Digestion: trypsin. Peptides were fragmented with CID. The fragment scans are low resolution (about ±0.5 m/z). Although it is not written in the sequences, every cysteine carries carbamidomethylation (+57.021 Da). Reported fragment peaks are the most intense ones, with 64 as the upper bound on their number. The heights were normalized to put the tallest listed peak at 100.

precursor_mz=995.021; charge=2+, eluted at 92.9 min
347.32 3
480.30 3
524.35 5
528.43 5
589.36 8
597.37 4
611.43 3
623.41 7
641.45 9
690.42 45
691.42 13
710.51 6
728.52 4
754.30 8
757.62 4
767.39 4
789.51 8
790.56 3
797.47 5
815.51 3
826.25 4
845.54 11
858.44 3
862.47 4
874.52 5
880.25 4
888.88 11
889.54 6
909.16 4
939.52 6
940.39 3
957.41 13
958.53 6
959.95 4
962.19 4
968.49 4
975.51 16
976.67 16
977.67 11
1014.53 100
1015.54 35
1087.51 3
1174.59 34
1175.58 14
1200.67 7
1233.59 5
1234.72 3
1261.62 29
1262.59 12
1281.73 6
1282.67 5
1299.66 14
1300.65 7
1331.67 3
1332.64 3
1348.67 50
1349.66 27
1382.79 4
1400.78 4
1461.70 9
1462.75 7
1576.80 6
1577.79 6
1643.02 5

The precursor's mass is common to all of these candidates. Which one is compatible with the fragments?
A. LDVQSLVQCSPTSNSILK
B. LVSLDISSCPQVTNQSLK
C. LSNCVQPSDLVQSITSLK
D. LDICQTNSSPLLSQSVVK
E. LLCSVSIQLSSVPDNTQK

The answer is LVSLDISSCPQVTNQSLK, option B. Matching b and y ions: 2 for A, 21 for B, 3 for C, 1 for D and 3 for E.

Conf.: very high
Assignments:
347.32,y3
589.36,y5
690.42,y6
789.51,y7
1014.53,y9
1174.59,y10
1261.62,y11
1348.67,y12
1461.70,y13
1576.80,y14
845.54,y15^2+
888.88,y16^2+
528.43,b5
641.45,b6
728.52,b7
815.51,b8
975.51,b9
1200.67,b11
1299.66,b12
1400.78,b13
1331.67,y12-17
623.41,b6-18
710.51,b7-18
797.47,b8-18
957.41,b9-18
1281.73,b12-18
1382.79,b13-18
691.42,y6 isotope
790.56,y7 isotope
958.53,b9-18 isotope
1015.54,y9 isotope
1175.58,y10 isotope
1262.59,y11 isotope
1300.65,b12 isotope
1332.64,y12-17 isotope
1349.66,y12 isotope
1462.75,y13 isotope
1577.79,y14 isotope